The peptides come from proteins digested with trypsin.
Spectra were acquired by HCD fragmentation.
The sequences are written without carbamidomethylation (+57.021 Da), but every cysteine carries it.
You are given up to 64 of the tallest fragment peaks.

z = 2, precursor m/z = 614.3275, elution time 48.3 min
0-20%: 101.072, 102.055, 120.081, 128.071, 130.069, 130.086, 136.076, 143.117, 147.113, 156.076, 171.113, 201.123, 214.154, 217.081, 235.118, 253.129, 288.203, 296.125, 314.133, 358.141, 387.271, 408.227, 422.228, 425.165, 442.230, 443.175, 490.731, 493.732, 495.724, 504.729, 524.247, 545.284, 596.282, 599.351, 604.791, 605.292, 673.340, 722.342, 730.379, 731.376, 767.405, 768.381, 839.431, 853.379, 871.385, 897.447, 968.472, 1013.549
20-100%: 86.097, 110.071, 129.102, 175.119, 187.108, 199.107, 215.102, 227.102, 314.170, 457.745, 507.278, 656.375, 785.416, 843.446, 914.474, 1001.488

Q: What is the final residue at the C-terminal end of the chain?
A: K = lysine.

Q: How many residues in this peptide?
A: Residues: 11.

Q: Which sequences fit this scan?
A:
1. DVVAGIQHNFK: 0.99

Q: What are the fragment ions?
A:
147.113 → y1
408.227 → y3
545.284 → y4
673.340 → y5
843.446 → y7
422.228 → y7++
914.474 → y8
457.745 → y8++
1013.549 → y9
507.278 → y9++
215.102 → b2
314.170 → b3
442.230 → b5
129.102 → y1-H2O
130.086 → y1-NH3
187.108 → a2
86.097 → imm. L/I
101.072 → imm. Q
110.071 → imm. H
120.081 → imm. F

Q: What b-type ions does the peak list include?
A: b2, b3 and b5.

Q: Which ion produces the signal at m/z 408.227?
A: The peak at m/z 408.227 comes from y3, that is, the last 3 residues (NFK), charge 1+.

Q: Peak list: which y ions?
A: y1, y3, y4, y5, y7, y8 and y9.

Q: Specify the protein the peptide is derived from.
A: 5'-nucleotidase domain-containing protein 1 (Nt5dc1, Q8C5P5), residues 171 to 181.